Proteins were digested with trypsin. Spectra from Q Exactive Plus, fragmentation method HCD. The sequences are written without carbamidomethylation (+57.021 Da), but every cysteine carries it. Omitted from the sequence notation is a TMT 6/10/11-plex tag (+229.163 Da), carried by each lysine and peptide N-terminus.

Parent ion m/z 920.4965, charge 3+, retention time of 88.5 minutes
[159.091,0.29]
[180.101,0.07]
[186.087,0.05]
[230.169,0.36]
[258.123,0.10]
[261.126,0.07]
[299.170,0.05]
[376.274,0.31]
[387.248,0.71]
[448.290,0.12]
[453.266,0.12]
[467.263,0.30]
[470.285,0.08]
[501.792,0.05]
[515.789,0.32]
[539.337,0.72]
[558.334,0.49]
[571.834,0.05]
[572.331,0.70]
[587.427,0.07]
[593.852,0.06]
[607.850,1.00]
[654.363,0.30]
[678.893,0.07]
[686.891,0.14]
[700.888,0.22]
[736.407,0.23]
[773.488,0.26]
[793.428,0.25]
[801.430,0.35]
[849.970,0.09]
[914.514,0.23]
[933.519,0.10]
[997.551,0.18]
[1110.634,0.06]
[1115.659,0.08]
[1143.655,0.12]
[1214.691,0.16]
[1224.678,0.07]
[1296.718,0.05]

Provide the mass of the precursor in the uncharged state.
2758.468 Da, found by subtracting 1.00728 from the m/z and multiplying the difference by 3.

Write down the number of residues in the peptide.
The peptide has 17 residues.

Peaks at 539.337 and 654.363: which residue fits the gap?
Measured gap 115.026 versus residue mass 115.027: a match to aspartate (D).

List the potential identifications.
KADCPIAWANLM(ox)LFDYK
Confidence in the match: confident, 99%

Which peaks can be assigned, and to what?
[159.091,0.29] [W immonium]
[180.101,0.07] [none]
[186.087,0.05] [int. AN]
[230.169,0.36] [cleaved tag]
[258.123,0.10] [int. AW]
[261.126,0.07] [int. LM(ox)]
[299.170,0.05] [int. ANL]
[376.274,0.31] [y1]
[387.248,0.71] [b3^2]
[448.290,0.12] [none]
[453.266,0.12] [none]
[467.263,0.30] [b4^2]
[470.285,0.08] [none]
[501.792,0.05] [none]
[515.789,0.32] [b5^2]
[539.337,0.72] [y2]
[558.334,0.49] [none]
[571.834,0.05] [none]
[572.331,0.70] [b6^2]
[587.427,0.07] [b1]
[593.852,0.06] [none]
[607.850,1.00] [b7^2]
[654.363,0.30] [y3]
[678.893,0.07] [none]
[686.891,0.14] [none]
[700.888,0.22] [b8^2]
[736.407,0.23] [b9^2]
[773.488,0.26] [b3]
[793.428,0.25] [b10^2]
[801.430,0.35] [y4]
[849.970,0.09] [b11^2]
[914.514,0.23] [y5]
[933.519,0.10] [b4]
[997.551,0.18] [y6-CH4SO]
[1110.634,0.06] [y7-CH4SO]
[1115.659,0.08] [a6]
[1143.655,0.12] [b6]
[1214.691,0.16] [b7]
[1224.678,0.07] [y8-CH4SO]
[1296.718,0.05] [none]

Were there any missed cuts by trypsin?
Missed sites: 1, after K1.

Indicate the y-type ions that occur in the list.
y1, y2, y3, y4 and y5.